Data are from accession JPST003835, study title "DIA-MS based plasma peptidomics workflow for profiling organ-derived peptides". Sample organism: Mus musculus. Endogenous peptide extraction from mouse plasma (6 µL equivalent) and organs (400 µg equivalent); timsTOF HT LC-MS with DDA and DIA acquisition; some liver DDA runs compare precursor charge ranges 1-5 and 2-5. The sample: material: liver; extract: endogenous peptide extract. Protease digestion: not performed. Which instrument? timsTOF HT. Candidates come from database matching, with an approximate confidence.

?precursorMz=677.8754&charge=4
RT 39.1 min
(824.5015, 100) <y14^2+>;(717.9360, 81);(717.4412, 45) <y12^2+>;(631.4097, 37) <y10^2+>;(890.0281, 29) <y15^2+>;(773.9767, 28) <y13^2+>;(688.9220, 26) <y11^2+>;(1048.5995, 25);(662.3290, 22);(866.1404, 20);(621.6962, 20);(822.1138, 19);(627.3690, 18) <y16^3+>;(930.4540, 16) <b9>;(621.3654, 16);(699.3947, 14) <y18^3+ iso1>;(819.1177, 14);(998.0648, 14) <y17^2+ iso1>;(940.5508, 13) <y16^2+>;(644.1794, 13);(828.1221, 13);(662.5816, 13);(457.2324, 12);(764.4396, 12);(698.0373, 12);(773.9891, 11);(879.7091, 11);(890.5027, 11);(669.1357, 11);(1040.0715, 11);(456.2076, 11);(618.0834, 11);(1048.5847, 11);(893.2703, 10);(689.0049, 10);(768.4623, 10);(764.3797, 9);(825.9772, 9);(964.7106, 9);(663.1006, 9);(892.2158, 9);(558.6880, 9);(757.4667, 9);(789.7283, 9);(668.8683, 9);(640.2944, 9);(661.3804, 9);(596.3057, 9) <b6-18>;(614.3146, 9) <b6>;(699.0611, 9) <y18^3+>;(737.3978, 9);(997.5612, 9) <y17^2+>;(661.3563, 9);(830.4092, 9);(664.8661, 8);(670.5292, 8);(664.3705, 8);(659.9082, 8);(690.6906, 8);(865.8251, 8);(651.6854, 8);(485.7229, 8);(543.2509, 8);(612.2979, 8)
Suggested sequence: LNGDTITNTMTLGDIVYKRVSKRI
Match confidence: 90%
Modifications: none
Elemental formula: C117H202N34O37S
Monoisotopic mass: 2707.4691 Da
Bonds covered: 9 of 23